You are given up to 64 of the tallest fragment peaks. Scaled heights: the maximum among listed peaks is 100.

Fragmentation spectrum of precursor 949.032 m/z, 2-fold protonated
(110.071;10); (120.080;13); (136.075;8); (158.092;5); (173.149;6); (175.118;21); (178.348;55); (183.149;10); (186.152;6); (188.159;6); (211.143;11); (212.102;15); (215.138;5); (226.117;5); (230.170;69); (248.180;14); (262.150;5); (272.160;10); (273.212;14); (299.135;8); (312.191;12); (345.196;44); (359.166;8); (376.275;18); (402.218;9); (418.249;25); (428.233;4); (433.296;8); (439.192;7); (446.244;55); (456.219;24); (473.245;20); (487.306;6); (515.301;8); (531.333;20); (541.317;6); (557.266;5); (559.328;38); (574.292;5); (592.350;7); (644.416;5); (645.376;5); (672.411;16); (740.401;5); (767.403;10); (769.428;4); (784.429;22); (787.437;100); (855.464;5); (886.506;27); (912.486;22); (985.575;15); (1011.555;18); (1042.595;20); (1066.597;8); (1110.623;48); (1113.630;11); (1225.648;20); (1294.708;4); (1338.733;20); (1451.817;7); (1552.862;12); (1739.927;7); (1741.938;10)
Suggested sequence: (tmt)-DTIIDVVGAPLTPNSR
Probability correct: 99%
Theoretical neutral mass: 1896.0519 Da
Backbone bonds with an ion: 13 of 15
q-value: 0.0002
Order taken from the database: P10-L11, P13-N14
Fragment ions:
(110.071;10) <?>; (120.080;13) <?>; (136.075;8) <?>; (158.092;5) <y1-NH3>; (173.149;6) <?>; (175.118;21) <y1>; (178.348;55) <?>; (183.149;10) <int(PL-CO)>; (186.152;6) <?>; (188.159;6) <?>; (211.143;11) <int(PL)>; (212.102;15) <int(PN)>; (215.138;5) <int(TI)>; (226.117;5) <int(GAP)>; (230.170;69) <whole tag>; (248.180;14) <?>; (262.150;5) <y2>; (272.160;10) <?>; (273.212;14) <?>; (299.135;8) <int(PNS)>; (312.191;12) <int(PLT)>; (345.196;44) <b1>; (359.166;8) <y3-NH3>; (376.275;18) <?>; (402.218;9) <?>; (418.249;25) <a2>; (428.233;4) <y8++>; (433.296;8) <?>; (439.192;7) <?>; (446.244;55) <b2>; (456.219;24) <y4-NH3>; (473.245;20) <y4>; (487.306;6) <?>; (515.301;8) <?>; (531.333;20) <a3>; (541.317;6) <b3-H2O>; (557.266;5) <y5-NH3>; (559.328;38) <b3>; (574.292;5) <y5>; (592.350;7) <?>; (644.416;5) <a4>; (645.376;5) <?>; (672.411;16) <b4>; (740.401;5) <?>; (767.403;10) <y7-NH3>; (769.428;4) <b5-H2O>; (784.429;22) <y7>; (787.437;100) <b5>; (855.464;5) <y8>; (886.506;27) <b6>; (912.486;22) <y9>; (985.575;15) <b7>; (1011.555;18) <y10>; (1042.595;20) <b8>; (1066.597;8) <?>; (1110.623;48) <y11>; (1113.630;11) <b9>; (1225.648;20) <y12>; (1294.708;4) <?>; (1338.733;20) <y13>; (1451.817;7) <y14>; (1552.862;12) <y15>; (1739.927;7) <?>; (1741.938;10) <?>

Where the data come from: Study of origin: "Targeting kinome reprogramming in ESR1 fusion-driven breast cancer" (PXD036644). The study covers Homo sapiens and Mus musculus. Sample details: material: patient-derived xenograft tumor; clinical group: ER-positive breast cancer; fraction: 04. The digesting enzyme was trypsin. Instrument: LTQ Orbitrap, HCD.